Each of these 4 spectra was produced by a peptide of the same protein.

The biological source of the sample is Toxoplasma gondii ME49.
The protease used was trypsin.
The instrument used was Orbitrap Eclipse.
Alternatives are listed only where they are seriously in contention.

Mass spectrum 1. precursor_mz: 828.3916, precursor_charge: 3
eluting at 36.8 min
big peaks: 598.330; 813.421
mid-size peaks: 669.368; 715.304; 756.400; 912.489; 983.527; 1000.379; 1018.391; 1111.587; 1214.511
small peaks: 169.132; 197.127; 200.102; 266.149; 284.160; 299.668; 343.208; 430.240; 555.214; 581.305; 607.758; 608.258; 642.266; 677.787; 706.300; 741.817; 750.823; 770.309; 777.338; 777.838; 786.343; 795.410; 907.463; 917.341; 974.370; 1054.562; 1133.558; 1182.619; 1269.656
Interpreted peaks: 343.208 is y3+ +PAR; 430.240 is y4+ +S; 598.330 is y6+ +PA; 299.668 is y6++; 669.368 is y7+ +A; 756.400 is y8+ +S; 813.421 is y9+ +G; 912.489 is y10+ +V; 983.527 is y11+ +A; 1054.562 is y12+ +A; 1111.587 is y13+ +G; 1182.619 is y14+ +A; 1269.656 is y15+ +S; 555.214 is b5+; 770.309 is b8+ +SGA; 917.341 is b9+ +M[+15.9949]; 1018.391 is b10+ +T; 1214.511 is b12+ +PV; 607.758 is b12++; 715.304 is b15++ +SAG; 750.823 is b16++ +A; 786.343 is b17++ +A; 581.305 is y6-NH3+; 795.410 is y9-H2O+; 1000.379 is b10-H2O+; 642.266 is b13-H2O++; 677.787 is b14-H2O++; 706.300 is b15-H2O++; 741.817 is b16-H2O++; 777.338 is b17-H2O++; 169.132 is internal PV-CO; 197.127 is internal PV; 200.102 is internal AGA; 266.149 is internal PVS-H2O; 284.160 is internal PVS; 608.258 is b12++ isotope; 777.838 is b17-H2O++ isotope
Putative peptide: SDQHSSGAM[+15.9949]TPVSAGAAVGSAPASPAR (99%)

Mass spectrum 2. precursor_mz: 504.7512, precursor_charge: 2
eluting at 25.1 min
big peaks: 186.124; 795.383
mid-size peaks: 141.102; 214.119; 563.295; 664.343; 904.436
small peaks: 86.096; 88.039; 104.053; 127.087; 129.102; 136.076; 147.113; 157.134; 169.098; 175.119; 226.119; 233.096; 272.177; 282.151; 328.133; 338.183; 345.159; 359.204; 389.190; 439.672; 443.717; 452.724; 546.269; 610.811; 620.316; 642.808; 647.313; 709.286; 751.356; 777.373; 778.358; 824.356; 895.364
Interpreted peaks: 175.119 is y1+ +R; 338.183 is y2+ +Y; 563.295 is y4+ +PQ; 282.151 is y4++; 664.343 is y5+ +T; 795.383 is y6+ +M; 214.119 is b2+ +NV; 345.159 is b3+ +M; 546.269 is y4-NH3+; 647.313 is y5-NH3+; 777.373 is y6-H2O+; 778.358 is y6-NH3+; 389.190 is y6-H2O++; 328.133 is b3-NH3+; 186.124 is a2+; 226.119 is internal PQ; 233.096 is internal MT; 104.053 is imm(M); 136.076 is imm(Y)
Putative peptide: NVMTPQYR (99%)

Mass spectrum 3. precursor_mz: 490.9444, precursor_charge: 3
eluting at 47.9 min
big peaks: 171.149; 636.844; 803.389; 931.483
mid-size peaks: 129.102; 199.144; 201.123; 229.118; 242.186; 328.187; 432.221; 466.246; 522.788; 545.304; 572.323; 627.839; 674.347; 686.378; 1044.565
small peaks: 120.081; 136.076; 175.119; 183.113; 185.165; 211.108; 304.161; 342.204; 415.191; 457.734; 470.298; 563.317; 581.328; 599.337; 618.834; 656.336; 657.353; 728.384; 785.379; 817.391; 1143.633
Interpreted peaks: 175.119 is y1+ +R; 304.161 is y2+ +E; 432.221 is y3+ +Q; 545.304 is y4+ +I; 674.347 is y5+ +E; 803.389 is y6+ +E; 931.483 is y7+ +K; 466.246 is y7++; 1044.565 is y8+ +L; 522.788 is y8++; 1143.633 is y9+ +V; 572.323 is y9++; 636.844 is y10++ +E; 686.378 is y11++ +V; 199.144 is b2+ +VV; 328.187 is b3+ +E; 415.191 is y3-NH3+; 656.336 is y5-H2O+; 785.379 is y6-H2O+; 457.734 is y7-NH3++; 563.317 is y9-H2O++; 627.839 is y10-H2O++; 171.149 is a2+; 201.123 is internal VE-CO; 211.108 is internal VE-H2O; 229.118 is internal VE; 242.186 is internal LK; 342.204 is internal EVL; 470.298 is internal EVLK
Putative peptide: VVEVLKEEIQER (99%)

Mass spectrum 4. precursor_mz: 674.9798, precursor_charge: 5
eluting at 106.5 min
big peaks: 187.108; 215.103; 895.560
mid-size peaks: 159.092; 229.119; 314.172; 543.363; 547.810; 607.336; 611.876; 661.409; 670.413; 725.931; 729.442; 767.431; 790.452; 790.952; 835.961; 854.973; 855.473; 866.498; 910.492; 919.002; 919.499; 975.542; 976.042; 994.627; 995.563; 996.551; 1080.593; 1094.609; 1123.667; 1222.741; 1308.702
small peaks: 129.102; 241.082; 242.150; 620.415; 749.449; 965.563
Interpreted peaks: 670.413 is y6+; 895.560 is y8+ +PK; 994.627 is y9+ +V; 1123.667 is y10+ +E; 1222.741 is y11+ +V; 611.876 is y11++; 661.409 is y12++ +V; 725.931 is y13++ +E; 790.452 is y14++ +E; 854.973 is y15++ +E; 919.002 is y16++ +Q; 975.542 is y17++ +L; 215.103 is b2+ +DV; 314.172 is b3+ +V; 767.431 is b7+; 1080.593 is b10+ +LEA; 1308.702 is b12+ +VE; 129.102 is y1-H2O+; 910.492 is y16-NH3++; 187.108 is a2+; 229.119 is internal VE; 242.150 is internal LQ; 620.415 is internal PKPVVV; 790.952 is y14++ isotope; 855.473 is y15++ isotope; 919.499 is y16++ isotope; 976.042 is y17++ isotope
Putative peptide: DVVVEKPLEAVEILQEEEVVEVPKPVVVEK (99%)

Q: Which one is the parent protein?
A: Alveolin domain containing intermediate filament IMC4 (ALV4, A0A125YPZ0).

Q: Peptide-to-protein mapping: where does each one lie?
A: VVEVLKEEIQER (52-63), DVVVEKPLEAVEILQEEEVVEVPKPVVVEK (170-199), NVMTPQYR (218-225), SDQHSSGAMTPVSAGAAVGSAPASPAR (386-412).

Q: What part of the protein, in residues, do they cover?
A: The peptides include 77 of the 452 residues of the protein (17%).